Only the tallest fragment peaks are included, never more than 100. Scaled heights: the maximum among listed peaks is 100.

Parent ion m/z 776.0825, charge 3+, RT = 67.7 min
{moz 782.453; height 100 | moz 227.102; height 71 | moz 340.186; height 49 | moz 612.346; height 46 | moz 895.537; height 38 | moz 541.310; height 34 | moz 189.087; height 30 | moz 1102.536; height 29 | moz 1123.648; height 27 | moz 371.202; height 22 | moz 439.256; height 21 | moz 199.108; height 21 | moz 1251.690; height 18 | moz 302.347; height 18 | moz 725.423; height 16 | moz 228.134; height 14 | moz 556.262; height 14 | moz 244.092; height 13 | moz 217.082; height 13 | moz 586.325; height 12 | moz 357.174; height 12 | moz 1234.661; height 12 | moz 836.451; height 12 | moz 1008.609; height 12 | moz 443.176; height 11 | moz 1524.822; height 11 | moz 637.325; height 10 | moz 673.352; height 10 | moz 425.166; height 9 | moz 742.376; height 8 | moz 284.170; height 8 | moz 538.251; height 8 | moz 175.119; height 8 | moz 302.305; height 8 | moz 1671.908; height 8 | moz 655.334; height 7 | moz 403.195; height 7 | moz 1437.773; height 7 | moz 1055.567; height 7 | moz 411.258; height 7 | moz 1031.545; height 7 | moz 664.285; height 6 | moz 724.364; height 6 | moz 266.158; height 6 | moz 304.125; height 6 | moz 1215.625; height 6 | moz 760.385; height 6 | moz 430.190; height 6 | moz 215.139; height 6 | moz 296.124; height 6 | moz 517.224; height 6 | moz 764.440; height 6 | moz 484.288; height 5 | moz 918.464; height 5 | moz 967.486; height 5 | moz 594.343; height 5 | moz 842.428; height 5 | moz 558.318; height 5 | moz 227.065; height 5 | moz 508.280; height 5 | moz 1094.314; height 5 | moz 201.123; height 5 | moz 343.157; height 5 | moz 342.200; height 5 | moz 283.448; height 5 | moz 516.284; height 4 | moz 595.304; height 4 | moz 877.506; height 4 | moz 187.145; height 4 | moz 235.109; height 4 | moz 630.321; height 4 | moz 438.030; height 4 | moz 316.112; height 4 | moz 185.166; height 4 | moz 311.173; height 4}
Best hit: DTPELVFSSVQDLLGIAGLSHK, probability 0.99
Modifications: none
Precursor error: +1.7 ppm
Intensity explained: 76%
Bond coverage: 16 of 21
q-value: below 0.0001
Observed mass: 2325.226 Da
Residues the ladder does not order: D1-T2, P3-E4, S8-V10, H21-K22
Fragment annotation:
189.087,a2
199.108,int. TP
201.123,int. LS
217.082,b2
227.102,int. PE
228.134,int. VQ
235.109,int. FS
244.092,int. QD
284.170,y2
296.124,b3-H2O
340.186,int. PEL
342.200,int. ELV
357.174,int. QDL
371.202,y3
425.166,b4-H2O
430.190,int. SVQD
439.256,int. PELV
443.176,b4
484.288,y4
538.251,b5-H2O
541.310,y5
556.262,b5
586.325,int. PELVF
594.343,y6-H2O
612.346,y6
637.325,b6-H2O
655.334,b6
673.352,int. PELVFS
725.423,y7
764.440,y8-H2O
782.453,y8
836.451,y16^2
895.537,y9
1008.609,y10
1055.567,y20^2
1123.648,y11
1234.661,y12-NH3
1251.690,y12
1524.822,y15
1671.908,y16

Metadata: Sample source (organism): Giardia duodenalis assemblage B. Conditions of this sample: strain: WBC6; material: trophozoites; genotype: wild type (untransfected); medium: modified TYI-S-33. Enzyme used for proteolysis: trypsin. Fragmentation by HCD; spectra measured on Q Exactive HF.